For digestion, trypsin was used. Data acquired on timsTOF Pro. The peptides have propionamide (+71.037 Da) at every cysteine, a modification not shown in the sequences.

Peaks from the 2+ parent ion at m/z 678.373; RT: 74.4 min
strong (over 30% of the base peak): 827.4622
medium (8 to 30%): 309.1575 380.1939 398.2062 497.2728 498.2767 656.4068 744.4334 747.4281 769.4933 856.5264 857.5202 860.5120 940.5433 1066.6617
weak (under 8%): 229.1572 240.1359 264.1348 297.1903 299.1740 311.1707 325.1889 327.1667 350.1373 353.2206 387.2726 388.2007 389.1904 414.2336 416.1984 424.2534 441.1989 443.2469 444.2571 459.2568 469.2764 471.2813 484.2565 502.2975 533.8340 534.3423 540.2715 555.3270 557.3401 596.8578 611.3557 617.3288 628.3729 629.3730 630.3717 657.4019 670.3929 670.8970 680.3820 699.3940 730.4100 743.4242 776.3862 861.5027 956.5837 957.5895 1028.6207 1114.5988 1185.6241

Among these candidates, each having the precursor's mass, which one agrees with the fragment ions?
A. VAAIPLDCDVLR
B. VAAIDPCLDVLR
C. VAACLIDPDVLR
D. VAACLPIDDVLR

The answer is D.

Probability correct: 0.99
Fragment matches: y3 (387.2726) | a4 (388.2007) | y7^2 (414.2336) | b4 (416.1984) | internal-PIDD (441.1989) | internal-CLPI (498.2767) | y4 (502.2975) | y5 (617.3288) | y6 (730.4100) | y7 (827.4622) | y8 (940.5433) | y9 (1114.5988) | y10 (1185.6241)